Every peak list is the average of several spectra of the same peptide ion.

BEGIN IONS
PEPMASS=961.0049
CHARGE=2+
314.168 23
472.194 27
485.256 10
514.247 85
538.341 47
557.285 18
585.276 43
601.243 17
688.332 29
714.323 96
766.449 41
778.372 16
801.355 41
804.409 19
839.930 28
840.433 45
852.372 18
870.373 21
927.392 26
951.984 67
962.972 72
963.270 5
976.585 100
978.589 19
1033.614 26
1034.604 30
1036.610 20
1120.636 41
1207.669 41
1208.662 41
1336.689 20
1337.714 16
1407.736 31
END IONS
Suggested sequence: ELAAEAESSGPILDLLHR [98%]
Modifications: none
Chemical formula: C83H137N23O29
Intensity explained: 77%
Cleavages seen: 10 of 17
Peak labels: 314.168 = b3 | 514.247 = b5 | 538.341 = y4 | 557.285 = a6 | 585.276 = b6 | 714.323 = b7 | 766.449 = y6 | 801.355 = b8 | 804.409 = y15++ | 839.930 = y16++ | 840.433 = y16++ M+1 | 870.373 = b9-H2O | 927.392 = b10-H2O | 951.984 = parent-H2O++ | 976.585 = y8 | 1033.614 = y9 | 1034.604 = y9 M+1 | 1120.636 = y10 | 1207.669 = y11 | 1208.662 = y11 M+1 | 1407.736 = y13

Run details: Species sampled: Zea mays. The fragmentation method was CID.